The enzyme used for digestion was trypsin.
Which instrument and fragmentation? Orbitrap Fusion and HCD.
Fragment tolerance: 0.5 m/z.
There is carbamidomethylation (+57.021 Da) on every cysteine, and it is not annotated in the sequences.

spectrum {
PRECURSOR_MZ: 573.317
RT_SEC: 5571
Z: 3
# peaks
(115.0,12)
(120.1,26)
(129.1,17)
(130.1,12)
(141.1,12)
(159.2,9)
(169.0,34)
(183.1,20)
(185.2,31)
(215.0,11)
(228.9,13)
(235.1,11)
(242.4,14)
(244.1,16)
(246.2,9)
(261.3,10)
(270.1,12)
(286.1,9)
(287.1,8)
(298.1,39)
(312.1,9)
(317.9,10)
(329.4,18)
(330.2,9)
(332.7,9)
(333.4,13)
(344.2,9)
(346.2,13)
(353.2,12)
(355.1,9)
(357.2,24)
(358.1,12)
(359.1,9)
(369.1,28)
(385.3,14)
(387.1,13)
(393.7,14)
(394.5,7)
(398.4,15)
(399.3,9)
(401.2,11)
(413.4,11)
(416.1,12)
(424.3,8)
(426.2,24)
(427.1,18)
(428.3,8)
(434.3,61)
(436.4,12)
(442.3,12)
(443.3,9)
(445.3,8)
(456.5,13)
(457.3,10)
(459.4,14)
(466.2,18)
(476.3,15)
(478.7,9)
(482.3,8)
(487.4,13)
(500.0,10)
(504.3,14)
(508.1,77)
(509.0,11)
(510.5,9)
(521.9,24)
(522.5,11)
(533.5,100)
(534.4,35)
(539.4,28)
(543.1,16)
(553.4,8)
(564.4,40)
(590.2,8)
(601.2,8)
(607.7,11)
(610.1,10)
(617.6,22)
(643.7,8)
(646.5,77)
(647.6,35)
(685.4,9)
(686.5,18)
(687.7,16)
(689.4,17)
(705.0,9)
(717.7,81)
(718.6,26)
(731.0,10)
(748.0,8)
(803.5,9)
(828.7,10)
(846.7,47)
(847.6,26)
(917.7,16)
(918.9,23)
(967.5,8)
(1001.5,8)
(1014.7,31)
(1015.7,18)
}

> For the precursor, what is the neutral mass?
Taking the proton mass 1.00728 off the m/z and then multiplying by 3 gives 1716.929 Da.

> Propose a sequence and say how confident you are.
IDGALFSPAEAIVTSVK (confidence 0.99)

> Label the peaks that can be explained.
246.2 [y2] | 333.4 [y3] | 434.3 [y4] | 533.5 [y5] | 646.5 [y6] | 717.7 [y7] | 846.7 [y8] | 917.7 [y9] | 459.4 [y9++] | 1014.7 [y10] | 508.1 [y10++] | 357.2 [b4] | 1001.5 [b10] | 686.5 [b7-H2O] | 120.1 [imm F] | 534.4 [y5 M+1] | 647.6 [y6 M+1] | 718.6 [y7 M+1] | 847.6 [y8 M+1] | 1015.7 [y10 M+1]

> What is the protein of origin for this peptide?
Methenyltetrahydromethanopterin cyclohydrolase (mch, A0A1P8QVI0), residues 287 to 303.

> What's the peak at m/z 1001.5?
The peak at m/z 1001.5 is assigned to b10, which represents the first 10 residues (IDGALFSPAE), charge 1+.

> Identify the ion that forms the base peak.
The signal at m/z 533.5 corresponds to y5, namely the last 5 residues (VTSVK), charge 1+.

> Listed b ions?
b4 and b10.